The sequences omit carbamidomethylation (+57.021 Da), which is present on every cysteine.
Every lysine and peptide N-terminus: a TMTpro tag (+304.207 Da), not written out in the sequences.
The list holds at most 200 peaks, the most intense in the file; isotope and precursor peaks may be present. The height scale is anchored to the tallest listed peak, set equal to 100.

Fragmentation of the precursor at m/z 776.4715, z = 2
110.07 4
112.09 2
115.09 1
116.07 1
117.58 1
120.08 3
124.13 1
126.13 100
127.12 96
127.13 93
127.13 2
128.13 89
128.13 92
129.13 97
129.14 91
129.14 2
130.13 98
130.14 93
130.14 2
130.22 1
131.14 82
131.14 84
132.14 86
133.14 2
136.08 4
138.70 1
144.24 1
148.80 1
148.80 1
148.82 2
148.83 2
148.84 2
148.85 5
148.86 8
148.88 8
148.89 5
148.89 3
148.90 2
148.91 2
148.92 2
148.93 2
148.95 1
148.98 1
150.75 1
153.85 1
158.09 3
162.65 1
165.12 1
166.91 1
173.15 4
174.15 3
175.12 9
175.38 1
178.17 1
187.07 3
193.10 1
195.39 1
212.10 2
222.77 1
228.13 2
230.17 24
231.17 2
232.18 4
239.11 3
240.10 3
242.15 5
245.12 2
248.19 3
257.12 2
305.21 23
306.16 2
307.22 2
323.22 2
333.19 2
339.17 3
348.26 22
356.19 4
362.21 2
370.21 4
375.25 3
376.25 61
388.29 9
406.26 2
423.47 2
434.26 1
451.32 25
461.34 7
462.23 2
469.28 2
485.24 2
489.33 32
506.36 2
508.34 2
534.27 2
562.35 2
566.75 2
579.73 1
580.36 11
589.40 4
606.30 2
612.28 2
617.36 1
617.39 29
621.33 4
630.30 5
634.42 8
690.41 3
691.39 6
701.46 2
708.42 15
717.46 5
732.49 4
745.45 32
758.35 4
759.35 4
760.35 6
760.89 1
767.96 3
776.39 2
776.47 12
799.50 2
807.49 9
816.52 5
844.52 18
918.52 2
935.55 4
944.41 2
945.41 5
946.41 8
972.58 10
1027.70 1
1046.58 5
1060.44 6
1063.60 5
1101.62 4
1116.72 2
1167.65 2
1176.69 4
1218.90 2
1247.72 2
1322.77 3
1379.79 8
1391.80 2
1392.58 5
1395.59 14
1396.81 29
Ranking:
* AIQQVQEK (prob. 0.99)
Calculated mass: 1550.9277 Da; Precursor error: +0.5 ppm; Share of listed intensity explained: 82%; Bonds covered: 7 of 7; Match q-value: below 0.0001; From protein: Nuclear mitotic apparatus protein 1 (Numa1, E9Q7G0); Position in protein: 871-878; Protein's organism: Mus musculus; Neutral mass: 1550.928 Da
Peaks accounted for: 451.32 -> y1, 580.36 -> y2, 708.42 -> y3, 807.49 -> y4, 935.55 -> y5, 1063.60 -> y6, 1176.69 -> y7, 376.25 -> b1, 489.33 -> b2, 617.39 -> b3, 745.45 -> b4, 844.52 -> b5, 972.58 -> b6, 1101.62 -> b7, 562.35 -> y2-H2O, 690.41 -> y3-H2O, 691.39 -> y3-NH3, 918.52 -> y5-NH3, 1046.58 -> y6-NH3, 348.26 -> a1, 461.34 -> a2, 589.40 -> a3, 717.46 -> a4, 816.52 -> a5, 767.96 -> precursor-NH3(2+), 776.47 -> precursor(2+), 228.13 -> internal-QV, 242.15 -> internal-IQ, 257.12 -> internal-QQ, 356.19 -> internal-QQV, 370.21 -> internal-IQQ, 469.28 -> internal-IQQV, 305.21 -> whole tag, 126.13 -> tag reporter, 127.12 -> tag reporter, 127.13 -> tag reporter, 127.13 -> tag reporter, 128.13 -> tag reporter, 128.13 -> tag reporter, 129.13 -> tag reporter, 129.14 -> tag reporter, 129.14 -> tag reporter, 130.13 -> tag reporter, 130.14 -> tag reporter, 130.14 -> tag reporter, 131.14 -> tag reporter, 131.14 -> tag reporter, 132.14 -> tag reporter, 133.14 -> tag reporter

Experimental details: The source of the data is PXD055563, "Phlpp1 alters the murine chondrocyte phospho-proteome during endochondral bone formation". This one is from Mus musculus. The sample: material: chondrocytes; extract: total protein (unenriched); fraction: 05. The proteins had been digested by trypsin. Instrument for these spectra: Orbitrap Fusion Lumos.